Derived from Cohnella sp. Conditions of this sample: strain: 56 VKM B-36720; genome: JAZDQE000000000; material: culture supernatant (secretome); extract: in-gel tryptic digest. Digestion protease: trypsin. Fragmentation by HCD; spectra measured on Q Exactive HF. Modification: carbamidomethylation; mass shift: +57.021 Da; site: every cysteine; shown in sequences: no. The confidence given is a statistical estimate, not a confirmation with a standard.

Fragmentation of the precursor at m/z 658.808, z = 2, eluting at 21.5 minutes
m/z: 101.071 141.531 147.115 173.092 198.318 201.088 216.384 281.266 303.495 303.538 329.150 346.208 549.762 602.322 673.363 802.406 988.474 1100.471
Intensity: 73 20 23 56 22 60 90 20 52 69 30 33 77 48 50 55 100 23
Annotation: y1 +K = 147.115, y3 +AQ = 346.208, y6 +ANA = 602.322, y7 +A = 673.363, y8 +E = 802.406, y10 +GE = 988.474, b2 +AE = 201.088, b3 +Q = 329.150, y11-H2O^2 = 549.762, a2 = 173.092, imm(Q) = 101.071
Suggested sequence: AEQGEEAANAAQK
Chance of being right: 0.99
Elemental formula: C52H85N17O23 | Matched intensity: 67% | Neutral mass: 1315.601 Da